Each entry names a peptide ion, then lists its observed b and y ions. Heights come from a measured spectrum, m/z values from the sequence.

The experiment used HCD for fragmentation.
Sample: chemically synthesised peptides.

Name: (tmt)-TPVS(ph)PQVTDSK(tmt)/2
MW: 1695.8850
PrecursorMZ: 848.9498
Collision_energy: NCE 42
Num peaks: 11
331.218 96 b1
376.276 22 y1
428.271 2 b2
463.308 100 y2
502.285 2 y7^2
527.339 12 b3
578.335 22 y3
679.382 39 y4
778.451 22 y5
906.509 4 y6
1003.562 21 y7

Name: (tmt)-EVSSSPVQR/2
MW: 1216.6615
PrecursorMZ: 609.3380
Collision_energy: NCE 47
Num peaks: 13
175.119 100 y1
303.178 11 y2
359.213 62 b1
458.281 31 b2
499.299 20 y4
545.313 23 b3
586.331 7 y5
632.345 39 b4
673.363 16 y6
719.377 71 b5
760.395 22 y7
859.463 26 y8
915.498 7 b7

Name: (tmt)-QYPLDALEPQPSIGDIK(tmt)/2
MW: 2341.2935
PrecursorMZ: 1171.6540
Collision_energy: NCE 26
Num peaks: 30
358.229 30 b1
376.276 32 y1
489.360 76 y2
521.292 72 b2
592.348 1 y9^2
604.387 5 y3
618.345 2 b3
661.408 26 y4
731.429 10 b4
774.492 5 y5
846.456 88 b5
861.524 2 y6
911.512 8 y15^2
917.493 16 b6
958.577 43 y7
993.043 10 y16^2
1030.577 26 b7
1086.636 3 y8
1159.620 95 b8
1183.688 100 y9
1256.672 1 b9
1312.731 14 y10
1384.731 17 b10
1425.815 5 y11
1496.852 26 y12
1611.879 2 y13
1681.900 3 b13
1822.016 6 y15
1853.948 5 b15
1967.032 1 b16

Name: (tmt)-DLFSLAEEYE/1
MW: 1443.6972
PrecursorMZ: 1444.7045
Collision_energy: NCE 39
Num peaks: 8
345.197 100 b1
458.281 52 b2
605.350 45 b3
692.382 52 b4
805.466 17 b5
876.503 13 b6
1005.545 6 b7
1134.588 3 b8

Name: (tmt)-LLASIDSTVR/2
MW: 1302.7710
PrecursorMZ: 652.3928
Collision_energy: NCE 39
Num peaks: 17
175.119 46 y1
274.187 6 y2
343.254 56 b1
375.235 3 y3
456.338 32 b2
462.267 100 y4
527.375 25 b3
577.294 5 y5
614.407 29 b4
690.378 3 y6
727.492 12 b5
777.410 12 y7
842.518 44 b6
848.447 23 y8
929.551 9 b7
961.531 30 y9
1030.598 7 b8

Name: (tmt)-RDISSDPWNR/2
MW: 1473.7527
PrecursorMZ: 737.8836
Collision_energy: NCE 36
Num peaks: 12
175.119 9 y1
289.162 1 y2
386.271 4 b1
452.240 6 b6^2
500.767 1 b7^2
501.298 3 b2
572.294 100 y4
788.446 1 b5
903.473 71 b6
974.469 3 y8
1089.496 3 y9
1300.648 2 b9

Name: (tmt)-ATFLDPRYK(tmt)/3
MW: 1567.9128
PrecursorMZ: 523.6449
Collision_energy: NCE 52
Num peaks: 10
301.207 100 b1
348.224 11 y3^2
376.276 69 y1
396.750 75 y4^2
402.255 95 b2
539.339 77 y2
549.323 47 b3
662.407 7 b4
695.440 1 y3
777.434 11 b5

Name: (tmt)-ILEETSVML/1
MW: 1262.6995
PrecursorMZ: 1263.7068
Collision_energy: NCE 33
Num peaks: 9
263.142 3 y2
343.254 67 b1
456.338 49 b2
585.381 67 b3
714.424 83 b4
815.471 60 b5
902.503 100 b6
1001.572 62 b7
1132.612 38 b8

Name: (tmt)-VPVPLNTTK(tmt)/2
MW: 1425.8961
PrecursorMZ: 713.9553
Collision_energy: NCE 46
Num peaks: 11
329.239 100 b1
376.276 42 y1
426.291 24 b2
477.323 32 y2
525.360 18 b3
578.371 22 y3
692.414 33 y4
805.498 12 y5
902.551 28 y6
1001.619 3 y7
1098.672 4 y8

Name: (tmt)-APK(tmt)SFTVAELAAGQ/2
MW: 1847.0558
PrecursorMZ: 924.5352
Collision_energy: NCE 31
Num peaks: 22
147.076 7 y1
204.098 7 y2
275.135 5 y3
301.207 8 b1
346.172 3 y4
459.256 2 y5
595.371 15 b7^2
630.889 20 b8^2
695.411 91 b9^2
751.953 85 b10^2
755.518 1 b3
787.471 100 b11^2
822.990 43 b12^2
851.501 22 b13^2
989.618 1 b5
1090.666 3 b6
1189.734 4 b7
1260.772 4 b8
1389.814 5 b9
1502.898 3 b10
1547.863 2 y13
1573.935 2 b11

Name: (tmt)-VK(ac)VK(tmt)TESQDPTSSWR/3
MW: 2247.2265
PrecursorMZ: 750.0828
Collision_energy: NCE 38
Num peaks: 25
175.119 17 y1
329.239 13 b1
361.198 4 y2
448.230 2 y3
478.339 8 b4^2
499.344 14 b2
528.863 4 b5^2
535.262 3 y4
593.384 13 b6^2
598.413 7 b3
636.900 4 b7^2
700.929 7 b8^2
733.363 100 y6
758.443 75 b9^2
825.918 2 y12^2
848.390 1 y7
857.493 3 b11^2
875.452 2 y13^2
901.009 1 b12^2
944.525 1 b13^2
960.505 5 y14^2
1037.565 3 b14^2
1063.480 4 y9
1192.523 2 y10
1293.571 2 y11

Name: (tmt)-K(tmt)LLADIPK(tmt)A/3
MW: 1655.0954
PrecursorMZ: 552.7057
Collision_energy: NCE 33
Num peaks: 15
272.686 8 y3^2
294.218 5 b1^2
350.760 9 b2^2
407.302 21 b3^2
442.820 11 b4^2
447.313 3 y2
500.334 100 b5^2
544.366 43 y3
556.876 36 b6^2
657.450 14 y4
772.477 3 y5
843.514 5 y6
956.598 2 y7
999.660 4 b5
1112.744 3 b6